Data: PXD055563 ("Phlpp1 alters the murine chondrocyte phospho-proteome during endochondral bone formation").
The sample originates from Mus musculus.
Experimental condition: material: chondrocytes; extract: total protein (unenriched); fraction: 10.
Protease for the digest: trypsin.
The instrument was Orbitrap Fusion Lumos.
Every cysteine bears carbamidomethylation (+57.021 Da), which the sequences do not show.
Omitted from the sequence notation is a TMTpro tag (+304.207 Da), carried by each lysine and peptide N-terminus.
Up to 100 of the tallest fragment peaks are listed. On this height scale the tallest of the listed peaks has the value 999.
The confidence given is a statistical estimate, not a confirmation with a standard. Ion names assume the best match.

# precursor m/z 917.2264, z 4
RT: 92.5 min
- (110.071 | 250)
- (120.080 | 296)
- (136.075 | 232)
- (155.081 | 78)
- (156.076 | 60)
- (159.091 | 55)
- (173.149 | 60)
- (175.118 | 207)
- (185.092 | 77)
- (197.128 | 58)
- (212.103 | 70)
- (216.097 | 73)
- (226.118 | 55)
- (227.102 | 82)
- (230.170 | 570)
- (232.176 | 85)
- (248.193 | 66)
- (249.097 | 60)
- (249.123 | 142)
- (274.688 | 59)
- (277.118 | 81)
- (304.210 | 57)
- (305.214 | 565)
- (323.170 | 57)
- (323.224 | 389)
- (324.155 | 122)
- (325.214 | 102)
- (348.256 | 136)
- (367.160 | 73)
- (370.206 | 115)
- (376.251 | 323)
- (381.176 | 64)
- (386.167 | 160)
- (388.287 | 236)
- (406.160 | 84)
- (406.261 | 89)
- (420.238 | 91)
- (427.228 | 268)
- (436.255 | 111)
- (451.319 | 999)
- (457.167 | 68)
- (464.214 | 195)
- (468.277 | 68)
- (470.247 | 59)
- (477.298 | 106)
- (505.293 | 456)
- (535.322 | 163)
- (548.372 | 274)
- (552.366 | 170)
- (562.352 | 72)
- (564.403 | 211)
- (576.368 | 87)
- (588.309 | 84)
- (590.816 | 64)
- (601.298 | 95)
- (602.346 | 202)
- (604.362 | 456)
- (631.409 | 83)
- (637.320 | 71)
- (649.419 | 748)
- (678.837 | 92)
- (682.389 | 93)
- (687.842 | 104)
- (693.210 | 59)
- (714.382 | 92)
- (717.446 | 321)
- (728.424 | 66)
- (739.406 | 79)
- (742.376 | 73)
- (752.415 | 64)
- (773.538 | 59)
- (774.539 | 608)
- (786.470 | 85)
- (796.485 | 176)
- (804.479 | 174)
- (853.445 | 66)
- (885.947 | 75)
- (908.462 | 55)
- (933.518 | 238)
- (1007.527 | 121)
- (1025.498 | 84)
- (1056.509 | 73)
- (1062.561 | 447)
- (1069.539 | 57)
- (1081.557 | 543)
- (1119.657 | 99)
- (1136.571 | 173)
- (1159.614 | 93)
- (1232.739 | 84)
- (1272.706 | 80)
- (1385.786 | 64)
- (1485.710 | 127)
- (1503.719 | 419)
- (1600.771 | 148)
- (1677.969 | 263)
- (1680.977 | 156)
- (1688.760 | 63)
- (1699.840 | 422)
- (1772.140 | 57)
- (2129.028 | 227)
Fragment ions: Imm-H = 110.071 | Imm-F = 120.080 | cleaved tag = 305.214 | internal EPP = 324.155 | y3 2+ = 325.214 | internal PPEG = 381.176 | y1 = 451.319 | y2 = 552.366 | y3-H2O = 631.409 | b9 2+ = 637.320 | y3 = 649.419 | b10-H2O 2+ = 678.837 | b10 2+ = 687.842 | y4 = 796.485 | b14 2+ = 885.947 | b6 = 908.462 | b7 = 1007.527 | b17-NH3 2+ = 1056.509 | b8 = 1136.571 | b11-H2O = 1485.710 | b11 = 1503.719 | b12 = 1600.771 | b13 = 1699.840 | b17 = 2129.028
Possible sequences: {"GTETSQVEHTEPVAQTEPPEGTFLFPTK": "99%"}
Elemental formula: C151[13C]14H255N35[15N]4O54
Error: +0.2 ppm
Cleavages seen: 14 of 27
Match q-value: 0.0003
Organism: Mus musculus
Measured neutral mass: 3664.876 Da
Residues whose order the peaks leave open: G1-Q6, Q15-E17, P18-L24